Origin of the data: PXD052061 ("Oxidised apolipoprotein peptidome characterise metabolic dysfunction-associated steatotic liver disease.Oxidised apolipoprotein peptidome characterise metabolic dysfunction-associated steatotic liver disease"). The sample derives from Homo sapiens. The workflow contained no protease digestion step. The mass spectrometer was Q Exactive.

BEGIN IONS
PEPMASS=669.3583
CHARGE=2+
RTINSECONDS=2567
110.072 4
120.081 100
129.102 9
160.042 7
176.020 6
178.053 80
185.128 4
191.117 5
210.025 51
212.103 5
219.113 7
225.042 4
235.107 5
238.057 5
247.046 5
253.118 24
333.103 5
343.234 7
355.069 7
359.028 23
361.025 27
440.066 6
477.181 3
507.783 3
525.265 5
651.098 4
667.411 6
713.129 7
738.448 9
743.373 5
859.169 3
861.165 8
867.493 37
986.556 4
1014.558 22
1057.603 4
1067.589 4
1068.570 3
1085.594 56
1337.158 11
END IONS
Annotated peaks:
253.118 y2+ +FS
343.234 b3+ +KIT
667.411 b6+ +PNL
738.448 b7+ +A
867.493 b8+ +E
1014.558 b9+ +F
507.783 b9++
1085.594 b10+ +A
235.107 y2-H2O+
1067.589 b10-H2O+
1068.570 b10-NH3+
1057.603 a10+
185.128 internal LA
191.117 internal FA-CO
212.103 internal PN
219.113 internal FA
525.265 internal PNLAE
120.081 F immonium
Top candidate: KITPNLAEFAFS
Match probability: 99%
Formula: C63H96N14O18 | Theoretical neutral mass: 1336.7027 Da | Error: -0.5 ppm | Intensity explained: 52% | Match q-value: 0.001 | Measured neutral mass: 1336.702 Da